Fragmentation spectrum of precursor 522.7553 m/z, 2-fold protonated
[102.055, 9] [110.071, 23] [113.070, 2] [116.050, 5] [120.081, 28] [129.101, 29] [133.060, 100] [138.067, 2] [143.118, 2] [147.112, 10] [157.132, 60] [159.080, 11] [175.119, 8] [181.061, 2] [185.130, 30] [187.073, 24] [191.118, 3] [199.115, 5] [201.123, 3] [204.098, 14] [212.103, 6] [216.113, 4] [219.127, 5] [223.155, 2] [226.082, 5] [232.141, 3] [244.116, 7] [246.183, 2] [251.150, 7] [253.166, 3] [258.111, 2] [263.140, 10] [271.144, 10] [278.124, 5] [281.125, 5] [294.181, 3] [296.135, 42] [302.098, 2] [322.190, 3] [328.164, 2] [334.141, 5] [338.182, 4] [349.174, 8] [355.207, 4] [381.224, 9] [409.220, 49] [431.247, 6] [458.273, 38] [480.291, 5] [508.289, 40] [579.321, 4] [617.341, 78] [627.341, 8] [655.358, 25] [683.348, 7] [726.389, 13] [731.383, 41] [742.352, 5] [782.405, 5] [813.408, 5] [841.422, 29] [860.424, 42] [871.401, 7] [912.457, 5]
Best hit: SAHLVFADAN
Probability correct: 90%
Could also be: -
Modified residues: none
Matched intensity: 52%
Cleavages seen: 8 of 9
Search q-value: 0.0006
Observed mass: 1043.496 Da
Ions assigned: {"Imm-H": 110.071, "Imm-F": 120.081, "y(1)": 133.060, "b(2)": 159.080, "y(2)-NH3": 187.073, "y(2)": 204.098, "internal HL-CO": 223.155, "internal HL": 251.150, "b(3)-H2O": 278.124, "b(3)": 296.135, "y(3)-NH3": 302.098, "internal AHL": 322.190, "internal FAD": 334.141, "a(4)": 381.224, "b(4)": 409.220, "a(5)": 480.291, "b(5)": 508.289, "b(6)": 655.358, "b(7)": 726.389, "y(7)-H2O": 731.383, "b(8)": 841.422, "b(9)": 912.457}

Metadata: Digested with trypsin.